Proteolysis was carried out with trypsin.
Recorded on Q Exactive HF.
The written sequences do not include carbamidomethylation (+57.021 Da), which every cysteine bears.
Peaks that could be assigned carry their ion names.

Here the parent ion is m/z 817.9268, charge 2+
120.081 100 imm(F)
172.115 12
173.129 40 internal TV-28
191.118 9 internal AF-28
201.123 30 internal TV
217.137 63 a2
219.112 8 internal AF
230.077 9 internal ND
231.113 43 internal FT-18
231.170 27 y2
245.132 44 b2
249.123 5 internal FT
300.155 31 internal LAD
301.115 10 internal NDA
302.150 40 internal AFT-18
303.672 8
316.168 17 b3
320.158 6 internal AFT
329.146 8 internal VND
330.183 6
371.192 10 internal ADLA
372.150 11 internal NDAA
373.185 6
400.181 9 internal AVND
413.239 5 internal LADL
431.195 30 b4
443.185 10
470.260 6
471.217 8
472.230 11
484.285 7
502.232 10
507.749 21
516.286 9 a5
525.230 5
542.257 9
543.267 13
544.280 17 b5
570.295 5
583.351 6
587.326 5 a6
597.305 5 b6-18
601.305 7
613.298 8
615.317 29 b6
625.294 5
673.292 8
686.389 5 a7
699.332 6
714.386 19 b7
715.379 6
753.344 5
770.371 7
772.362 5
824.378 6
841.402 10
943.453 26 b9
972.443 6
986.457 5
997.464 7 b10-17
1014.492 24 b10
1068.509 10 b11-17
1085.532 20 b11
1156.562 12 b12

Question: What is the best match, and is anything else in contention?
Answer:
  MLADLAVNDAAAFTVL (99%)

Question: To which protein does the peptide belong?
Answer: Large ribosomal subunit protein bL20 (rplT, Q8DV20), residues 94 to 109.

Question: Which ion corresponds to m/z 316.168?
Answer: m/z 316.168 is identified as b3, representing the first 3 residues (MLA), charge 1+.

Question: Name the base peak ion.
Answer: Identity of m/z 120.081: imm(F) - the immonium ion of phenylalanine.